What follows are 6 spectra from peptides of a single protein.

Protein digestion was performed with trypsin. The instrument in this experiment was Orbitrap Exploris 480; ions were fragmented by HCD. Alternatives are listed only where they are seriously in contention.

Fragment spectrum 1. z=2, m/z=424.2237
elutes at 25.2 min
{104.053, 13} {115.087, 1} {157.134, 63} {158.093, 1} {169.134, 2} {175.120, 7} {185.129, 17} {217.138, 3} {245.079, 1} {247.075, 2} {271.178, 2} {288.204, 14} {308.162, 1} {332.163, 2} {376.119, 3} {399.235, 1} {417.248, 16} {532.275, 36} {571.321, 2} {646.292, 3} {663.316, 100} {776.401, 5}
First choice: ALMDELR
Confidence: secure, 99%
Fragment assignments:
104.053: immonium M
157.134: a2
158.093: y1-17
175.120: y1
185.129: b2
245.079: int DE
247.075: int MD
271.178: y2-17
288.204: y2
332.163: y5^2
376.119: int MDE
399.235: y3-18
417.248: y3
532.275: y4
646.292: y5-17
663.316: y5
776.401: y6

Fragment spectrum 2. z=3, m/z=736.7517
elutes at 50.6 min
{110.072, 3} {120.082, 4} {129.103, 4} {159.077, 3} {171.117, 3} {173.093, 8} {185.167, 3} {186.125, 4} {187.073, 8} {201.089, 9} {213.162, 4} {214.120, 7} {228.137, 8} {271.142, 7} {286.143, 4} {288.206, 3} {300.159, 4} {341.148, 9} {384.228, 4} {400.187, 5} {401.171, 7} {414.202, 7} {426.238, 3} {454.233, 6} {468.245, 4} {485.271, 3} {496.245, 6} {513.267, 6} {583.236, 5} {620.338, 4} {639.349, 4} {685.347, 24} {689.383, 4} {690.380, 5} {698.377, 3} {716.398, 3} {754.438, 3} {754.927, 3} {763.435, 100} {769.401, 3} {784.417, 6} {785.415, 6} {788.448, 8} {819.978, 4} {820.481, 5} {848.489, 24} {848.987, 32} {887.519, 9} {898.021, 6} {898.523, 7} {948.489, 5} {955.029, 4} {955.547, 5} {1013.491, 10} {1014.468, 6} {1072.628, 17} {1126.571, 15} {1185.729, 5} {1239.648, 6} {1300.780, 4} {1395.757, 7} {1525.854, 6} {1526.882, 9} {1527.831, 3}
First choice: GEINVGIPGADIGKVVAQLMAR
Confidence: secure, 99%
Fragment assignments:
159.077: a2
186.125: int GK
187.073: b2
214.120: int NV
228.137: int IN
271.142: int NVG
286.143: int DIG
300.159: b3
341.148: int PGAD
384.228: int INVG
414.202: b4
454.233: int PGADI
496.245: b5-17
513.267: b5
689.383: y6
754.438: y15-18^2
754.927: y15-17^2
763.435: y15^2
788.448: y7
819.978: y16^2
820.481: y16^2 iso1
848.489: y17^2
848.987: y17^2 iso1
887.519: y8
898.021: y18^2
898.523: y18^2 iso1
955.029: y19^2
1072.628: y10
1185.729: y11
1525.854: y15
Another precursor seems to contribute: EALGDDLVGVILNDVPEHFR (3+), giving b2 201.089, y5 685.347, y6 784.417, y8 1013.491, y9 1126.571

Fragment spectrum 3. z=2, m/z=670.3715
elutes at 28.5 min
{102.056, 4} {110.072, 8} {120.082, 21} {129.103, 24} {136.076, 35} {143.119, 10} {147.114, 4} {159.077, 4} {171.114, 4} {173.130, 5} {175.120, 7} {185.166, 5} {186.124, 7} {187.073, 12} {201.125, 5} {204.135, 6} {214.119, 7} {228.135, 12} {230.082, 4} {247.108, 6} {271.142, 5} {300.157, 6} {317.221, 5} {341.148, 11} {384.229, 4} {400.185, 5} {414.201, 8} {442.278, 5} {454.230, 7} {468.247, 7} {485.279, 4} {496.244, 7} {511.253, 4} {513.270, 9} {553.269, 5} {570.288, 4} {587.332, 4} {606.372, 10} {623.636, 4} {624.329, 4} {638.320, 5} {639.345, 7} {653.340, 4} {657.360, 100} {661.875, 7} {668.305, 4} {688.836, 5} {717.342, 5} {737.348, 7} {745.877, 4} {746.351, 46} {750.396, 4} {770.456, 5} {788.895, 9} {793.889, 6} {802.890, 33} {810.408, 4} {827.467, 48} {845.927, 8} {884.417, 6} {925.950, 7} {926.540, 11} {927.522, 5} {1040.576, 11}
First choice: GEINVGIPGADIGK
Confidence: secure, 99%
Fragment assignments:
102.056: immonium E
129.103: y1-18
147.114: y1
159.077: a2
186.124: y2-18
187.073: b2
204.135: y2
271.142: int NVG
300.157: b3
317.221: y3
341.148: int PGAD
384.229: int INVG
414.201: b4
454.230: int PGADI
485.279: y5-18
496.244: b5-17
511.253: int PGADIG
513.270: b5
553.269: b6-17
570.288: b6
639.345: y7-18
657.360: y7
827.467: y9
926.540: y10
1040.576: y11

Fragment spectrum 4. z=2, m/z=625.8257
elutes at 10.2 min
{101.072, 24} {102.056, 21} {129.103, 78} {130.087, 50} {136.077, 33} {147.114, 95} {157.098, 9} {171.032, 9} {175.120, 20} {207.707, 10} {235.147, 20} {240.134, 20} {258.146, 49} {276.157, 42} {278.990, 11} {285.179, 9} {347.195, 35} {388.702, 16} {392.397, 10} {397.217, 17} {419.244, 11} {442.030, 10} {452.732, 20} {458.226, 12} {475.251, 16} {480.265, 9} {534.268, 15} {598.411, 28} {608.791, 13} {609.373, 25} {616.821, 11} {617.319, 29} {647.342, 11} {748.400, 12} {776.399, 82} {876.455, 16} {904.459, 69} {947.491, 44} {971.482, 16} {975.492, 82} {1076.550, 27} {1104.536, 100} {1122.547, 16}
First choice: YVRDLEQAEK
Confidence: secure, 99%
Fragment assignments:
101.072: immonium Q
102.056: immonium E
129.103: y1-18
130.087: y1-17
136.077: immonium Y
147.114: y1
235.147: a2
258.146: y2-18
276.157: y2
347.195: y3
388.702: b6^2
419.244: b3
452.732: b7^2
458.226: y4-17
475.251: y4
534.268: b4
616.821: parent-18^2
617.319: parent-17^2
748.400: a6
776.399: b6
876.455: a7
904.459: b7
971.482: y8-17
975.492: b8
1104.536: b9

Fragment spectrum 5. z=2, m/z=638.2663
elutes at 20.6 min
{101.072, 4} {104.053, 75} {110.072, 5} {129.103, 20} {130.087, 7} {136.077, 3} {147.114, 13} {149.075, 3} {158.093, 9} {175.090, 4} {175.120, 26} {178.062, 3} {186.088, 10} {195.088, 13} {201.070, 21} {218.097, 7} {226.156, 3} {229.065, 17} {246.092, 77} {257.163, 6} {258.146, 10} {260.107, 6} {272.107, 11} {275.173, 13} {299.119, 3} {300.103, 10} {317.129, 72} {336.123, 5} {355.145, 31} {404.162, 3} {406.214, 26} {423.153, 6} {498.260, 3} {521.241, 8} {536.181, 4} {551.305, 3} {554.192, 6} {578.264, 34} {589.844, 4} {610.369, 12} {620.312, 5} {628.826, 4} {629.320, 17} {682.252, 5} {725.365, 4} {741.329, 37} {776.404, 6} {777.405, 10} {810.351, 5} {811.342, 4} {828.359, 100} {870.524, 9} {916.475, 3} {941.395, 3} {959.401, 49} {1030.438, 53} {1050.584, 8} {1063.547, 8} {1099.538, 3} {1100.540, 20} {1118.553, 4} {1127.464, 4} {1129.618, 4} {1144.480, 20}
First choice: MNAMSYGDMQK
Confidence: secure, 99%
Fragment assignments:
101.072: immonium Q
104.053: immonium M
129.103: y1-18
130.087: y1-17
136.077: immonium Y
147.114: y1
158.093: int NA-28
186.088: int NA
218.097: a2
229.065: b2-17
246.092: b2
257.163: y2-18
258.146: y2-17
260.107: int MQ
275.173: y2
299.119: b3-18
300.103: b3-17
317.129: b3
336.123: int YGD
404.162: int NAMS
406.214: y3
423.153: int SYGD
521.241: y4
578.264: y5
741.329: y6
810.351: y7-18
828.359: y7
941.395: y8-18
959.401: y8
1030.438: y9
1127.464: y10-17
1144.480: y10

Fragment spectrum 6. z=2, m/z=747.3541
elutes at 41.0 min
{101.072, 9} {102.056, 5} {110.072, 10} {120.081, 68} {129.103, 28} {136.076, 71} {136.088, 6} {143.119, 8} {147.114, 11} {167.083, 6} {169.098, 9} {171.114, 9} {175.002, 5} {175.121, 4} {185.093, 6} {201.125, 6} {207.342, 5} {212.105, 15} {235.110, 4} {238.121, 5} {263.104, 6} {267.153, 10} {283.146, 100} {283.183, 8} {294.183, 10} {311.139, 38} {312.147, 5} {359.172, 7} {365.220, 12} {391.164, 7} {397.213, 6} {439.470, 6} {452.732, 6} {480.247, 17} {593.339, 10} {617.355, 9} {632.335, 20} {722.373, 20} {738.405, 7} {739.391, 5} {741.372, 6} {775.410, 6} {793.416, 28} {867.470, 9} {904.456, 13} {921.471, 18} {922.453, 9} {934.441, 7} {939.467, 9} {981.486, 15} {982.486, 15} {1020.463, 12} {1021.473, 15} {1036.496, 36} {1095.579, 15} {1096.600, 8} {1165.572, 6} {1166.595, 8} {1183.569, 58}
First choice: YFFDQAELDAFK
Confidence: secure, 99%
Fragment assignments:
101.072: immonium Q
102.056: immonium E
120.081: immonium F
129.103: y1-18
136.076: immonium Y
147.114: y1
235.110: int FD-28
263.104: int FD
283.146: a2
294.183: y2
311.139: b2
365.220: y3
391.164: int FDQ
397.213: y7^2
452.732: y8-17^2
480.247: y4
593.339: y5
722.373: y6
775.410: y7-18
793.416: y7
904.456: y8-17
921.471: y8
1036.496: y9
1165.572: y10-18
1183.569: y10

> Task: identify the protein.
DUF169 domain-containing protein (C3Y92_03800, A0A4P6HJ04, Solidesulfovibrio carbinolicus).

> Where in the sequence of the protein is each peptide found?
MNAMSYGDMQK (1-11), ALMDELR (12-18), YFFDQAELDAFK (28-39), YVRDLEQAEK (99-108), GEINVGIPGADIGK (204-217), GEINVGIPGADIGKVVAQLMAR (204-225).

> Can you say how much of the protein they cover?
Coverage = 62/266 residues = 23%.